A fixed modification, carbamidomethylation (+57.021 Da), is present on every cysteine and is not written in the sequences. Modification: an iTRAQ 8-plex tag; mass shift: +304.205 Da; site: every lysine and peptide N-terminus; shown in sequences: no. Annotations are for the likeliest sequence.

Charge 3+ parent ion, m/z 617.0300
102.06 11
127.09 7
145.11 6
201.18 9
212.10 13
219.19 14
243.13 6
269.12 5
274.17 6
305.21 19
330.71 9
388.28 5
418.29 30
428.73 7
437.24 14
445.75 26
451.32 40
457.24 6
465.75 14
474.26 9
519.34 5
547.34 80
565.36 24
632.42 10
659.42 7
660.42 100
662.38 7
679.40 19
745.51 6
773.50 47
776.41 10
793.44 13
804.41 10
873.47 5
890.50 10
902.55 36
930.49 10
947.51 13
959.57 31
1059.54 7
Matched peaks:
  451.32 y1
  565.36 y2
  679.40 y3
  793.44 y4
  890.50 y5
  445.75 y5^2
  947.51 y6
  474.26 y6^2
  418.29 b1
  547.34 b2
  660.42 b3
  773.50 b4
  902.55 b5
  959.57 b6
  662.38 y3-NH3
  776.41 y4-NH3
  873.47 y5-NH3
  437.24 y5-NH3^2
  930.49 y6-NH3
  465.75 y6-NH3^2
  1059.54 y7-NH3
  519.34 a2
  632.42 a3
  745.51 a4
  212.10 internal PN
  243.13 internal EL
  269.12 internal GPN
  102.06 immonium E
  305.21 cleaved tag
Possible sequences:
  IELLQ[Deamidated]GPNNNK, probability 0.98
PTMs: deamidation on Q5; Formula: C67[13C]14H137N21[15N]2O25; Monoisotopic mass: 1848.0566 Da; Precursor mass error: +6.2 ppm; Share of listed intensity explained: 88%; Backbone bonds with an ion: 10 of 10; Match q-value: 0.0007; Precursor neutral mass: 1848.068 Da; Stretches of unproven order: none

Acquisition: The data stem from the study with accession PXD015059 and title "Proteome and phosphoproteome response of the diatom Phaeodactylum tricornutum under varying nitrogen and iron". Organism of origin: Phaeodactylum tricornutum. Sample details: material: cells. The protease here was trypsin. Acquired on LTQ Orbitrap Velos.